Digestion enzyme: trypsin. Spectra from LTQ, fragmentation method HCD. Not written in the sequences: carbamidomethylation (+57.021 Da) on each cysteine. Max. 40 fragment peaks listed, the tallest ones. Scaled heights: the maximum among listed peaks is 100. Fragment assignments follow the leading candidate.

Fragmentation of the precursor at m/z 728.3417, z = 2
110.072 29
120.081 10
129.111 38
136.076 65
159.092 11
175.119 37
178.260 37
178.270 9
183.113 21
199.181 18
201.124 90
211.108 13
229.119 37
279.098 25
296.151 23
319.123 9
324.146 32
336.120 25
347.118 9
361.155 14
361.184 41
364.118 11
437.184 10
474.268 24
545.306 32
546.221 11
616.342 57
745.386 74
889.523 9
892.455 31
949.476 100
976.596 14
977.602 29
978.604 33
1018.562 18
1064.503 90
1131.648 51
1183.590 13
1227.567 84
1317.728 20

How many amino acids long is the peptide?
13 residues long.

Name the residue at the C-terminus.
The residue is arginine (R).

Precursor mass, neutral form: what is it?
From (m/z − 1.00728) × 2 we get 1454.669 Da.

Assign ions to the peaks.
120.08	immonium F
136.08	immonium Y
175.12	y1
201.12	a2
211.11	b2-H2O
229.12	b2
279.10	internal-YD
336.12	internal-YDG
361.18	y3
474.27	y4
545.31	y5
546.22	b5-H2O
616.34	y6
745.39	y7
892.46	y8
949.48	y9
1064.50	y10
1227.57	y11

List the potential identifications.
{"EVYDGFEAAIGER": "high, 99%"}

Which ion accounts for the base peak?
The annotation at m/z 949.476 is y9, which stands for the last 9 residues (GFEAAIGER), charge 1+.

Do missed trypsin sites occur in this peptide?
There are none.

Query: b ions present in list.
b2.